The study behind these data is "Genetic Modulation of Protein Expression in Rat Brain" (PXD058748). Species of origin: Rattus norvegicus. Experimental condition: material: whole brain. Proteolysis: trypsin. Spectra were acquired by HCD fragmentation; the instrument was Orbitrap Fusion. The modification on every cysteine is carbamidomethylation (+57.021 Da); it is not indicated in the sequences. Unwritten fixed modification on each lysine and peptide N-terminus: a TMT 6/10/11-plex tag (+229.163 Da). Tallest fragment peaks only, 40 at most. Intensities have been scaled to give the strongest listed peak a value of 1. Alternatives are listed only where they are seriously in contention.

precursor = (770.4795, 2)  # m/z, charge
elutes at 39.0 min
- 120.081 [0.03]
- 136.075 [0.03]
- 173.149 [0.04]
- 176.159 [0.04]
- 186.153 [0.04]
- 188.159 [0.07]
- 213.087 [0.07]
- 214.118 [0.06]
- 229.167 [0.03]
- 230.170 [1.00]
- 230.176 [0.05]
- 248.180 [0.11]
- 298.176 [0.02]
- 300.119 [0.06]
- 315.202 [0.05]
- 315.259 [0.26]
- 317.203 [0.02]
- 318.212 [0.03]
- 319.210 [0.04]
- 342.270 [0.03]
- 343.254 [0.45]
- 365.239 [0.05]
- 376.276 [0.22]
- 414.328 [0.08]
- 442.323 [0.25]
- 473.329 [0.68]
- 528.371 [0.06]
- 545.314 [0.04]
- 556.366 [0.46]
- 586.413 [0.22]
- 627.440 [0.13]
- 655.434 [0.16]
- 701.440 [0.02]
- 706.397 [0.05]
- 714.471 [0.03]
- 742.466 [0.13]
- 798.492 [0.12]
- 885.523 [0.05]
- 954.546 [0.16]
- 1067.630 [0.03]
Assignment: LVNVSPDLPK [0.99]
Theoretical neutral mass: 1538.9438 Da
Mass error: +0.4 ppm
Share of listed intensity explained: 86%
Backbone bonds with an ion: 9 of 9
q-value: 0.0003
Taxon: Rattus norvegicus
Precursor neutral mass: 1538.944 Da
Residues the ladder does not order: none
Interpreted peaks:
376.276 → y1 +K
473.329 → y2 +P
586.413 → y3 +L
701.440 → y4 +D
798.492 → y5 +P
885.523 → y6 +S
343.254 → b1 +L
442.323 → b2 +V
556.366 → b3 +N
655.434 → b4 +V
742.466 → b5 +S
954.546 → b7 +PD
1067.630 → b8 +L
315.259 → a1
414.328 → a2
528.371 → a3
627.440 → a4
714.471 → a5
213.087 → int(PD)
214.118 → int(VN)
300.119 → int(SPD)
230.170 → whole tag